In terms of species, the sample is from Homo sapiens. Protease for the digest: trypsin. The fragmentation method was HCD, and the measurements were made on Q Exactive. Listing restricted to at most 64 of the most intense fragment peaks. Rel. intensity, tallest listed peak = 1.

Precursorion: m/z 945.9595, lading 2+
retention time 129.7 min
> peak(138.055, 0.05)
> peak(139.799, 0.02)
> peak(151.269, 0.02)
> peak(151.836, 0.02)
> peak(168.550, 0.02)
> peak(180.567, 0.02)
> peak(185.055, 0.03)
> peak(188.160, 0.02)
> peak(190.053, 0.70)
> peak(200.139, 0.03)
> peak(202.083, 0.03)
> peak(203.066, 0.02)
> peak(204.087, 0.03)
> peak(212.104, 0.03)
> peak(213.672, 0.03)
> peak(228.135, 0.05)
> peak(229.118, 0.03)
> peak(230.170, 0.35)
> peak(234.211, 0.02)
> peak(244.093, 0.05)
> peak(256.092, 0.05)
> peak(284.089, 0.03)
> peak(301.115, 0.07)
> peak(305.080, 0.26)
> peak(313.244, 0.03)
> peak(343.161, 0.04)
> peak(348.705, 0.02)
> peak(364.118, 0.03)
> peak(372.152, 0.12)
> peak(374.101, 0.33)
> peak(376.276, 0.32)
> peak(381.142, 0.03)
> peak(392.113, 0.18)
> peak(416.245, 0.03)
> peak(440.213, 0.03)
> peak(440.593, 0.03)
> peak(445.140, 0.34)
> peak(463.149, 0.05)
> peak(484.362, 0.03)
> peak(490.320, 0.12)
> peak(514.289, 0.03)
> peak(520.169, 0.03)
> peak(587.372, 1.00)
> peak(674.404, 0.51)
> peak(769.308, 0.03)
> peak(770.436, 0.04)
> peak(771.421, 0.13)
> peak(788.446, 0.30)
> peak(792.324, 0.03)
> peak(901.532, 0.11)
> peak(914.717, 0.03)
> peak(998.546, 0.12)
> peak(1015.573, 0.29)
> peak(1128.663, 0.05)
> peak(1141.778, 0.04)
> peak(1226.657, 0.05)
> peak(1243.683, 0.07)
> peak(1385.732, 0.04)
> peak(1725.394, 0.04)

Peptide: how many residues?
Residues: 15.

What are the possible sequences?
[+42.0106]-M[+15.9949]DSAGQDINLNSPNK[+229.1629] - very high, 99%

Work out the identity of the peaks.
376.276 (y1), 490.320 (y2), 587.372 (y3), 674.404 (y4), 788.446 (y5), 901.532 (y6), 1015.573 (y7), 1128.663 (y8), 1243.683 (y9), 190.053 (b1), 305.080 (b2), 392.113 (b3), 463.149 (b4), 520.169 (b5), 770.436 (y5-H2O), 771.421 (y5-NH3), 998.546 (y7-NH3), 1226.657 (y9-NH3), 374.101 (b3-H2O), 445.140 (b4-H2O), 364.118 (a3), 185.055 (int(DS-H2O)), 200.139 (int(IN-CO)), 202.083 (int(NS)), 203.066 (int(DS)), 212.104 (int(PN)), 228.135 (int(IN)), 229.118 (int(DI)), 244.093 (int(QD)), 301.115 (int(GQD)), 343.161 (int(DIN)), 372.152 (int(AGQD)), 230.170 (cleaved tag)

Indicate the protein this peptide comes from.
Tumor protein D54 (TPD52L2, O43399), residues 1 to 15.

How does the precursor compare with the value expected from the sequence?
Calc. m/z 945.9569, error +2.8 ppm.